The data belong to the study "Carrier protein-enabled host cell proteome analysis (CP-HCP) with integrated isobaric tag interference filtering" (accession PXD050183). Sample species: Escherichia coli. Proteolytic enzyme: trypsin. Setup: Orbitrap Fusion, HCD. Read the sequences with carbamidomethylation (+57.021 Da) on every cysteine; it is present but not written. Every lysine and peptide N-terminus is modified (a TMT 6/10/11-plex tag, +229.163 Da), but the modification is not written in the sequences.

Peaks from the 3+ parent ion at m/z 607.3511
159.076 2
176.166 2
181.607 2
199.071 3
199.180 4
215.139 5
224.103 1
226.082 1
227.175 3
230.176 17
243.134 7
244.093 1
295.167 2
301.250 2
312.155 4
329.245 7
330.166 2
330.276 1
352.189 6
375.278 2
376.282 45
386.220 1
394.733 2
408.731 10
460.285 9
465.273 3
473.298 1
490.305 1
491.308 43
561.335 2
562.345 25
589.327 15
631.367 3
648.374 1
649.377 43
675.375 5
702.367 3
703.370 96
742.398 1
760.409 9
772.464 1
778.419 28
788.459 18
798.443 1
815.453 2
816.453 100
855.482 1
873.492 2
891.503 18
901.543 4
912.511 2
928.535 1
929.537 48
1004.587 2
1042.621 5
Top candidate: VMENLLLESADK
Assignment confidence: confident
Could also be: none
Calculated monoisotopic mass: 1819.0167 Da
Precursor error: +8.1 ppm
Explained intensity: 90%
Taxon: Escherichia coli
Precursor neutral mass: 1819.031 Da
Matched peaks: int SA 159.076, int LL-CO 199.180, int LE-CO 215.139, int EN-H2O 226.082, int LL 227.175, int LE 243.134, int EN 244.093, a1 301.250, int LES-H2O 312.155, b1 329.245, int LES 330.166, y1 376.282, b2 460.285, y2-H2O 473.298, y2 491.308, a3 561.335, y3 562.345, b3 589.327, y4-H2O 631.367, y4 649.377, a4 675.375, b4 703.370, y5-H2O 760.409, y5 778.419, a5 788.459, b5-H2O 798.443, b5 816.453, y6-H2O 873.492, y6 891.503, a6 901.543, b6-NH3 912.511, b6 929.537, y7 1004.587, b7 1042.621